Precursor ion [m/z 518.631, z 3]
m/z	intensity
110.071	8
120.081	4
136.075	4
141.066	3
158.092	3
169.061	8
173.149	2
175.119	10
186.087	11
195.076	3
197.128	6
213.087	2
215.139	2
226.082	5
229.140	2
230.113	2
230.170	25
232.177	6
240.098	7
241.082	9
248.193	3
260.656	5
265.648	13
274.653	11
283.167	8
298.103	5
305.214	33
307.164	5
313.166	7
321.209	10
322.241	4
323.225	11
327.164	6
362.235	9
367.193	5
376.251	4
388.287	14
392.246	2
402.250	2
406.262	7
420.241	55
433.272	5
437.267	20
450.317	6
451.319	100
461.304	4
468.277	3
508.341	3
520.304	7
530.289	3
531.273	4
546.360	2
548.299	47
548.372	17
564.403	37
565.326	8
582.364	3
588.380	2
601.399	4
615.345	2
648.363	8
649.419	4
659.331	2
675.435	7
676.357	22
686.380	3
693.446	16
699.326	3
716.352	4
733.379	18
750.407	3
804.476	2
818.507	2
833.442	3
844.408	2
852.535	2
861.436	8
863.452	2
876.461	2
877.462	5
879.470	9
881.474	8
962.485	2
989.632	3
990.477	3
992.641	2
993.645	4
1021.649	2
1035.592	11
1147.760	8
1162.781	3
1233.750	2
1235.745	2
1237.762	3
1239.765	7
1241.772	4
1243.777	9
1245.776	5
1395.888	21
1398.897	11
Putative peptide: [TMTpro]-DQQGQELK[TMTpro]
Estimated confidence: 99%
Monoisotopic mass: 1552.8706 Da
Share of listed intensity explained: 47%
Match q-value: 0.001
Organism: Mus musculus
Assigned peaks: y1 (451.32), y2 (564.40), y3 (693.45), b1 (420.24), b2 (548.30), b3 (676.36), b4 (733.38), b5 (861.44), b6 (990.48), y3-H2O (675.44), y4-NH3 (804.48), y4-H2O²⁺ (402.25), b2-H2O (530.29), b2-NH3 (531.27), b3-NH3 (659.33), b4-NH3 (716.35), b5-NH3 (844.41), a1 (392.25), a2 (520.30), a3 (648.36), a5 (833.44), a6 (962.49), QG-CO internal (158.09), QG internal (186.09), intact tag (305.21)

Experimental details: organism=Mus musculus. Sample conditions: material: chondrocytes; extract: total protein (unenriched); fraction: 07. The digestion used trypsin. Instrument of acquisition: Orbitrap Fusion Lumos.